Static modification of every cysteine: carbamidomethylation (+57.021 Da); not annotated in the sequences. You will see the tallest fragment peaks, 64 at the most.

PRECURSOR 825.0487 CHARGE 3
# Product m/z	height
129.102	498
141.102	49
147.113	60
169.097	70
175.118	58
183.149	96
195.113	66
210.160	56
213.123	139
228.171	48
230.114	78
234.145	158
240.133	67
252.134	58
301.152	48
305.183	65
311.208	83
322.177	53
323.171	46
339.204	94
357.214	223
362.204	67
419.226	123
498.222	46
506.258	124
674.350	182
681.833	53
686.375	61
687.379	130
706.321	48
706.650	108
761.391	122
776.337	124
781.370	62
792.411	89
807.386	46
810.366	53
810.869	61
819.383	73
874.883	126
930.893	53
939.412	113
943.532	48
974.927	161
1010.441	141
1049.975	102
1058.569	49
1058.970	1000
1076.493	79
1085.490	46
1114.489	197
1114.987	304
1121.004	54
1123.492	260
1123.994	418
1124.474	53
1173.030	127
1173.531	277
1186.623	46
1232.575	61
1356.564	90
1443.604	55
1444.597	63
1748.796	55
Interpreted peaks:
129.10,y1-H2O+
141.10,internal-PA-CO
147.11,y1+
169.10,internal-PA
210.16,b2-H2O+
228.17,b2+
234.15,y2+
240.13,internal-PAA
305.18,y3+
339.20,b3-H2O+
357.21,b3+
362.20,y4+
419.23,y5+
498.22,internal-PAAEE
506.26,y6+
674.35,y8+
761.39,y9+
810.37,y16++
810.87,y16++ M+1
819.38,prec-NH3+++
874.88,y17++
930.89,y18-NH3++
939.41,y18++
974.93,y19++
1010.44,y20++
1049.98,y21-H2O++
1058.97,y21++
1076.49,y12+
1114.49,y22-H2O++
1114.99,y22-NH3++
1123.49,y22++
1123.99,y22++ M+1
1173.03,y23++
1173.53,y23++ M+1
1232.58,y13+
First choice: KVEPAAEEEEEREGESPASGGASK [confident, 99%]
Error: -0.4 ppm
Backbone bonds with an ion: 18 of 23
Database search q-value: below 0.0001
Protein: RNA polymerase I specific transcription initiation factor RRN3 (TGME49_238880, S8F4W9)
Species: Toxoplasma gondii

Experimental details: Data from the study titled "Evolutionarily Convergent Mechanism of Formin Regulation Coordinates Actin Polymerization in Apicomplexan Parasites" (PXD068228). Species: Toxoplasma gondii ME49. Sample details: strain: ME49; extract: in-gel tryptic digest. Digest: trypsin. MS/MS acquired on Orbitrap Eclipse.